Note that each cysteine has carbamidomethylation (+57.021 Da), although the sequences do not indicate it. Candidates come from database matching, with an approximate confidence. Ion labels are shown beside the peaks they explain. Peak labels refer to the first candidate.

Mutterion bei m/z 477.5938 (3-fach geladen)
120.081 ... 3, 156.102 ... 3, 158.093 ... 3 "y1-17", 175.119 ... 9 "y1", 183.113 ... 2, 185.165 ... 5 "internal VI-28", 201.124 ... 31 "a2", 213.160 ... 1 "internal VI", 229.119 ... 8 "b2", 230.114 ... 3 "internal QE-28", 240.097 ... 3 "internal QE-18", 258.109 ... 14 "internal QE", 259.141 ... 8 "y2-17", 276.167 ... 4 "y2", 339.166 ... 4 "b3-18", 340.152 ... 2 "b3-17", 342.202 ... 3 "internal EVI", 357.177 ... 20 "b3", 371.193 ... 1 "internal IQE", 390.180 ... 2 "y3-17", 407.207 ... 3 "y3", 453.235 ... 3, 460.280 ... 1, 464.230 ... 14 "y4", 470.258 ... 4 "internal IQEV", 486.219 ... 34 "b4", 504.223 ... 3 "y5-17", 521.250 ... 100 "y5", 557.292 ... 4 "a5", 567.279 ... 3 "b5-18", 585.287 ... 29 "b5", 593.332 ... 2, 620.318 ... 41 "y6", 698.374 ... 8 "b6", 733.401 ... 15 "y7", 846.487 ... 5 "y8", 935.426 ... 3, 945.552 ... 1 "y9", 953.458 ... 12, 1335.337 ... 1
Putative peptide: DIQEVILVGGMTR [0.99]
Mods: none | Monoisotopic mass: 1429.7599 Da | Bond coverage: 11 of 12 | Taxon: Verticillium dahliae

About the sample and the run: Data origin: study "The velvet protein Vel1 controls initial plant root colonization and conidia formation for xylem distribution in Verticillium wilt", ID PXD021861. The sample was sourced from Verticillium dahliae JR2. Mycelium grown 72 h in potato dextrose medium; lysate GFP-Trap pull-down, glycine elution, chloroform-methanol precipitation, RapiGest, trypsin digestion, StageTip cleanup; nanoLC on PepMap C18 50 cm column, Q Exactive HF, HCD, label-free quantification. Experimental condition: strain: JR2; material: mycelium; medium: potato dextrose medium; time: 72 h growth; extract: GFP-Trap affinity pull-down. The proteins had been digested by trypsin. The data come from Q Exactive HF. Fragment m/z values are singly charged equivalents where a charge could be assigned, and as recorded otherwise.